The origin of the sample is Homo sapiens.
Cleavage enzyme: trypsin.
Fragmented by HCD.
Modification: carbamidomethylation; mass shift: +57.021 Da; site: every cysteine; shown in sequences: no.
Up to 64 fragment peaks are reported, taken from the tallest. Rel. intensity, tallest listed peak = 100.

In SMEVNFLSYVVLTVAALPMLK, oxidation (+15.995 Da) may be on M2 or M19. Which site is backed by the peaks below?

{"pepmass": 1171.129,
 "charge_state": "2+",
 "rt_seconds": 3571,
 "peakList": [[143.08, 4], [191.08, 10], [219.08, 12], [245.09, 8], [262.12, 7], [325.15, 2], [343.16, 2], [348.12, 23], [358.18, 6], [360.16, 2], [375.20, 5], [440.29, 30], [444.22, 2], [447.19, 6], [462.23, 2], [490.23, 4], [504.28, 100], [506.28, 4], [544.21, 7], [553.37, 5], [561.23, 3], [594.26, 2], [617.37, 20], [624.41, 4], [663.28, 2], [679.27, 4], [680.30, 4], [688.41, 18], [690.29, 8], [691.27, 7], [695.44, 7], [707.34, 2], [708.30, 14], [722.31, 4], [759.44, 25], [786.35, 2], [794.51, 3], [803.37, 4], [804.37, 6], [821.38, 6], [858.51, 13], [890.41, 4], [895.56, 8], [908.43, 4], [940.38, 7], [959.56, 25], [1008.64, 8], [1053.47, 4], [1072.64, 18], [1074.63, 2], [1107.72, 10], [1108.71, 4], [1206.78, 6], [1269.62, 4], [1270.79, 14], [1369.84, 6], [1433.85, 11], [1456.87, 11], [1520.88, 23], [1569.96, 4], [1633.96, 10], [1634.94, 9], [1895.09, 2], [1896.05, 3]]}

Putting the modification on M19 matches y4 at 504.28, y7 at 759.44 and y9 at 959.56; putting it on M2 does not. The site is M19, and the peptide is written SMEVNFLSYVVLTVAALPM(ox)LK.

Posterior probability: 99%
Fragment annotation:
504.28: y4
617.37: y5
688.41: y6
759.44: y7
858.51: y8
959.56: y9
1072.64: y10
1270.79: y12
1433.85: y13
1520.88: y14
1633.96: y15
1895.09: y17
219.08: b2
348.12: b3
447.19: b4
561.23: b5
708.30: b6
821.38: b7
1269.62: b11
440.29: y4-CH4SO
553.37: y5-CH4SO
624.41: y6-CH4SO
695.44: y7-CH4SO
794.51: y8-CH4SO
895.56: y9-CH4SO
1008.64: y10-CH4SO
1107.72: y11-CH4SO
1206.78: y12-CH4SO
1369.84: y13-CH4SO
1569.96: y15-CH4SO
544.21: b5-NH3
690.29: b6-H2O
691.27: b6-NH3
803.37: b7-H2O
890.41: b8-H2O
1053.47: b9-H2O
191.08: a2
143.08: internal-AA
245.09: internal-PM(ox)
262.12: internal-NF
325.15: internal-EVN-H2O
343.16: internal-EVN
358.18: internal-LPM(ox)
360.16: internal-MEV
375.20: internal-NFL
462.23: internal-NFLS
490.23: internal-EVNF